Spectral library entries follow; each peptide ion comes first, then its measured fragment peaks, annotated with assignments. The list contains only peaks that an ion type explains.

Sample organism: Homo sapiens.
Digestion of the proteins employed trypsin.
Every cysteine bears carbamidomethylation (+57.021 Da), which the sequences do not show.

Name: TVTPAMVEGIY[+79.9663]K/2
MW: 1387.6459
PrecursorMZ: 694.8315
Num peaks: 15
300.140 12 internal PAM
470.261 2 b5
503.226 3 y3
528.244 6 internal PAMVE
544.249 43 y9^2
585.272 3 internal PAMVEG
645.836 4 precursor-H3PO4^2
671.284 1 y5-H2O
685.828 9 precursor-H2O^2
689.290 6 y5
788.357 4 y6
919.399 22 y7
1087.489 36 y9
1188.536 100 y10
1388.657 18 precursor
ID confidence: 99%

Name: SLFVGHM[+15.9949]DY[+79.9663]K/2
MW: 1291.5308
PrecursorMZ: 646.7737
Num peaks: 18
348.195 9 b3
390.143 7 y2
423.648 4 y6^2
546.713 10 y8^2
571.262 3 y9-CH4SO^2
603.260 3 y9^2
614.777 16 precursor-CH4SO^2
637.762 2 precursor-H2O^2
641.342 2 b6
652.206 2 y4
782.286 4 y6-CH4SO
846.285 30 y6
881.353 2 y7-CH4SO
903.398 5 b8
945.350 10 y7
1028.424 6 y8-CH4SO
1092.430 11 y8
1292.539 100 precursor
ID confidence: 99%